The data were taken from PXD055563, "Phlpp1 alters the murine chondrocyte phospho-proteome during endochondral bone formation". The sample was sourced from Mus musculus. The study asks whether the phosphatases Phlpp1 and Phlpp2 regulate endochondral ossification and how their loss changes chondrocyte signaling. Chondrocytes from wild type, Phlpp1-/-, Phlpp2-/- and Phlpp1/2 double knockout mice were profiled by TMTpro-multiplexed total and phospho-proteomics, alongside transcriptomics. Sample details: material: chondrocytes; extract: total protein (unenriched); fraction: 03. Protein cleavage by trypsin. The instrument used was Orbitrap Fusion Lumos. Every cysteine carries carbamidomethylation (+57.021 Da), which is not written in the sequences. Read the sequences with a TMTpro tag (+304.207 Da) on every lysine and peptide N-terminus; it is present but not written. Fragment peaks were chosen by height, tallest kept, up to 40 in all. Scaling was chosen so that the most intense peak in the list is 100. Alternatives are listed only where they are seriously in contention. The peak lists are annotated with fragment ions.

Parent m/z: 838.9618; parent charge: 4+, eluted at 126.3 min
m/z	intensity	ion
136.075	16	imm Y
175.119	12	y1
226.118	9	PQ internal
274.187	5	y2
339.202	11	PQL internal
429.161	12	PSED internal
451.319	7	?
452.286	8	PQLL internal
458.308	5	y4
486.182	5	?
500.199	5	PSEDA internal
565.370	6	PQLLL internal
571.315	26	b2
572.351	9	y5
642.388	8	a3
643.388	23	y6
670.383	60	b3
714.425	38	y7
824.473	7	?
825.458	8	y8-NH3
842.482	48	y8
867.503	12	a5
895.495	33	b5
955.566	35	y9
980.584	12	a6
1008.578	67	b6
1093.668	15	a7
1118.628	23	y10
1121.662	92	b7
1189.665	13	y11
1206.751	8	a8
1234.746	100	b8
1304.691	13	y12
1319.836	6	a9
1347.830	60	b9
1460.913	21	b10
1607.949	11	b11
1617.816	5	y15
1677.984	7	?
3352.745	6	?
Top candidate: EHVPQLLLLLM(ox)AGPSEDAYLQAANALVR
Confidence: 99%
Modifications: oxidation on M11
Theoretical neutral mass: 3351.8185 Da
Precursor error: -0.1 ppm
Bonds covered: 21 of 27
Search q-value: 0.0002
Source protein: Collagen alpha-3(VI) chain (Col6a3, E9PWQ3)
Species: Mus musculus
Precursor neutral mass: 3351.818 Da
Residues whose order the peaks leave open: E1-H2, P4-Q5, A12-G13, P14-E16, A25-L26